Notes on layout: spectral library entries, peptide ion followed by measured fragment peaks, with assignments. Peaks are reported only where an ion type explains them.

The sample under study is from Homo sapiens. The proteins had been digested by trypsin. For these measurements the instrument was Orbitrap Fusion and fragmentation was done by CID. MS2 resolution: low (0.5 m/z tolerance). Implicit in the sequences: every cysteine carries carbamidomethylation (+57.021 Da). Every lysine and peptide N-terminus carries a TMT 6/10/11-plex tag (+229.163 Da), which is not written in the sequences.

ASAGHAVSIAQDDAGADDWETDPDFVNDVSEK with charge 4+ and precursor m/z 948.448
1) mz:1207.25; h:100; annotation:b22 2+
2) mz:592.35; h:53; annotation:y3
3) mz:1099.20; h:38; annotation:b20 2+
4) mz:1034.56; h:36; annotation:b19 2+
5) mz:762.53; h:33; annotation:b14 2+
6) mz:690.03; h:33; annotation:y10 2+
7) mz:920.47; h:27; annotation:y6
8) mz:1149.70; h:24; annotation:b21 2+
9) mz:1386.84; h:19; annotation:b25 2+
10) mz:376.21; h:19; annotation:y1
11) mz:1378.71; h:19; annotation:y10
12) mz:826.64; h:18; annotation:b16 2+
13) mz:1551.12; h:18; annotation:b28 2+
14) mz:593.32; h:17; annotation:y3 isotope
15) mz:1436.42; h:16; annotation:b26 2+
16) mz:611.99; h:15; annotation:b11 2+
17) mz:1313.36; h:14; annotation:b24 2+
18) mz:727.02; h:14; annotation:b13 2+
19) mz:547.91; h:13; annotation:b10 2+
20) mz:798.07; h:11; annotation:y12 2+
21) mz:669.43; h:11; annotation:b12 2+
22) mz:1379.77; h:10; annotation:y10 isotope
23) mz:806.52; h:10; annotation:y5
24) mz:1019.55; h:9; annotation:y7
25) mz:412.53; h:9; annotation:b7 2+
26) mz:884.36; h:9; annotation:b17 2+
27) mz:1140.70; h:9; annotation:b21-H2O 2+
28) mz:505.39; h:8; annotation:y2
29) mz:1061.76; h:8; annotation:y16-H2O 2+
30) mz:574.29; h:8; annotation:y3-H2O
31) mz:921.52; h:8; annotation:y6 isotope
32) mz:1020.72; h:7; annotation:y7 isotope
Estimated confidence: 0.99

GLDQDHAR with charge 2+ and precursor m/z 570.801
1) mz:383.19; h:100; annotation:y3
2) mz:758.43; h:92; annotation:b5
3) mz:515.32; h:66; annotation:b3
4) mz:562.15; h:64; annotation:precursor-H2O 2+
5) mz:626.29; h:42; annotation:y5
6) mz:759.38; h:29; annotation:b5 isotope
7) mz:384.18; h:15; annotation:y3 isotope
8) mz:516.31; h:12; annotation:b3 isotope
9) mz:627.22; h:12; annotation:y5 isotope
10) mz:448.37; h:9; annotation:b6 2+
11) mz:175.08; h:8; annotation:y1
12) mz:966.49; h:6; annotation:b7
13) mz:609.21; h:5; annotation:y5-NH3
14) mz:608.28; h:5; annotation:y5-H2O
15) mz:895.53; h:5; annotation:b6
16) mz:366.22; h:3; annotation:y3-NH3
17) mz:287.23; h:3; annotation:b1
18) mz:400.29; h:2; annotation:b2
19) mz:246.23; h:2; annotation:y2
20) mz:372.27; h:2; annotation:a2
21) mz:854.38; h:2; annotation:y7
Estimated confidence: 0.99